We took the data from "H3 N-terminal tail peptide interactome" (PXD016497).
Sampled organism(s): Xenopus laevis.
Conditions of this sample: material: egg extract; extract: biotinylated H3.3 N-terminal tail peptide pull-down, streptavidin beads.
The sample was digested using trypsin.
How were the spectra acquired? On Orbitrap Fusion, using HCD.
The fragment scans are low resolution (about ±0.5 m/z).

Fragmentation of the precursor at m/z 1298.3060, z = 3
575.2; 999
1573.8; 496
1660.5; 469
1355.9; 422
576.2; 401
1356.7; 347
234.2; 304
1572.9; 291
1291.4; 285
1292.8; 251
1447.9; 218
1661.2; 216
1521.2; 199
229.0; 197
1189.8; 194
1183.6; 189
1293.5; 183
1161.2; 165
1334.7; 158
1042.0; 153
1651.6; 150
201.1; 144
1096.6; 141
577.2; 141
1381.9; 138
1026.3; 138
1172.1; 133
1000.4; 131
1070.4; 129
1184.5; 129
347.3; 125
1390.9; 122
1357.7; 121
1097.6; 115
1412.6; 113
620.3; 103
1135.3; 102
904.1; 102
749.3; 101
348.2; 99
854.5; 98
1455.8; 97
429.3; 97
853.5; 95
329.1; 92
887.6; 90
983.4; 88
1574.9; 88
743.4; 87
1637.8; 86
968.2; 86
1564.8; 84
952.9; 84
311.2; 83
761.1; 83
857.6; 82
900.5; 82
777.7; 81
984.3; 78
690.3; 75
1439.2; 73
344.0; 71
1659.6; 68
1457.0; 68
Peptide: LSQYQEPHSLPGVRVDSGIQEGSDISIFYDPMISK
How sure: firm, 99%
Modifications: none; Formula: C172H266N44O57S; Calculated mass: 3891.8989 Da; Precursor error: -0.7 ppm; Explained intensity: 51%; Residues whose order the peaks leave open: L1-S2, Y4-Q5, P7-H8, P11-E21, S23-S26, P31-M32, S34-K35
Fragment ions: y2 = 234.2, y3 = 347.3, y5 = 575.2, y6 = 690.3, y7 = 853.5, y8 = 1000.4, y25++ = 1355.9, y26++ = 1412.6, y27++ = 1455.8, y30++ = 1637.8, b2 = 201.1, b3 = 329.1, b5 = 620.3, b6 = 749.3, b8 = 983.4, b9 = 1070.4, b10 = 1183.6, b21++ = 1161.2, b22++ = 1189.8, b26++ = 1390.9, b28++ = 1521.2, b30++ = 1659.6, b3-H2O = 311.2, b26-H2O++ = 1381.9, a14 = 1564.8, b16++ or y25+++ = 904.1, b20++ or y9-NH3 = 1096.6, y29++ or y14 = 1572.9, y5 isotope = 576.2, b10 isotope = 1184.5